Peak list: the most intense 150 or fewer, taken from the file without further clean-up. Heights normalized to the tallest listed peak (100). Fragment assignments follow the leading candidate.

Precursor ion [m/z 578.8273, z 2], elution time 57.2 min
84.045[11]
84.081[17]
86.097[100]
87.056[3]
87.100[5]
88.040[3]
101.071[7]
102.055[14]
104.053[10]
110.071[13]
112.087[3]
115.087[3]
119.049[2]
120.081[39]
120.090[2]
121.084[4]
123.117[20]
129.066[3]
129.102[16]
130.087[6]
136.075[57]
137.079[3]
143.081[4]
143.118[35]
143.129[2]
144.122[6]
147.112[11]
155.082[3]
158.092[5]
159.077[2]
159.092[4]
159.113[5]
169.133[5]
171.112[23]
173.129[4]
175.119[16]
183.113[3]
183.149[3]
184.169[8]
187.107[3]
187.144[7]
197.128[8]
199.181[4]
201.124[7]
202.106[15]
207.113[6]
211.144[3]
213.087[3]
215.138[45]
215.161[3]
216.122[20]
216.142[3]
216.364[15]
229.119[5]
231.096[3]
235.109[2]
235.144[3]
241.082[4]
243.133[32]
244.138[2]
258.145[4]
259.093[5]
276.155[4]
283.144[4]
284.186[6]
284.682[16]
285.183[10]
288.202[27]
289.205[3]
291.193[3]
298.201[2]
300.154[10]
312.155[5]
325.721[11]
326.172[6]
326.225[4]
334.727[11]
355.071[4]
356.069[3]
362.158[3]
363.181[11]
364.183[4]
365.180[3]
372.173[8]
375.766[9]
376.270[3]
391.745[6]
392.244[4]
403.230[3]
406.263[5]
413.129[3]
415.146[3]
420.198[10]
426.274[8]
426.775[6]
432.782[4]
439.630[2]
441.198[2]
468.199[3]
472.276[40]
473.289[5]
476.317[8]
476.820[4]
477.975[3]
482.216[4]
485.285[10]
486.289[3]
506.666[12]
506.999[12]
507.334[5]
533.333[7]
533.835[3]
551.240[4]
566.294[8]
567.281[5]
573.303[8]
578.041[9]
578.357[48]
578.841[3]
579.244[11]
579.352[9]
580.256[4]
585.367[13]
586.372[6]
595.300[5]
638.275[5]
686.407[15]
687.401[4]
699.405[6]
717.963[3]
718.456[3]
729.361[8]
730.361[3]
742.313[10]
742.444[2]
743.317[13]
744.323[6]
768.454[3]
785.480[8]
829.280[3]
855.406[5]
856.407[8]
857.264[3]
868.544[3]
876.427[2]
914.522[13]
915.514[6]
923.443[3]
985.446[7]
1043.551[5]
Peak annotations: 147.112 y1, 276.155 y2, 472.276 y4, 585.367 y5, 686.407 y6, 785.480 y7, 914.522 y8, 1043.551 y9, 243.133 b2, 372.173 b3, 129.102 y1-H2O, 130.087 y1-NH3, 258.145 y2-H2O, 768.454 y7-NH3, 215.138 a2, 326.172 int. PVE, 84.045 imm(E-H2O), 84.081 imm(K-NH3), 86.097 imm(L/I), 102.055 imm(E), 87.100 imm(L/I) isotope, 216.142 a2 isotope, 244.138 b2 isotope, 586.372 y5 isotope
Proposed peptide: IEEVTLPVEK
Probability correct: 99%
Modifications: none; Theoretical neutral mass: 1155.6387 Da; Mass error: +1.2 ppm; Backbone bonds with an ion: 8 of 9; Neutral mass: 1155.640 Da; Order not shown by the fragments: P7-V8

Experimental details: Proteins were proteolysed with trypsin. Fragmentation was carried out by HCD, with Q Exactive HF-X as the instrument.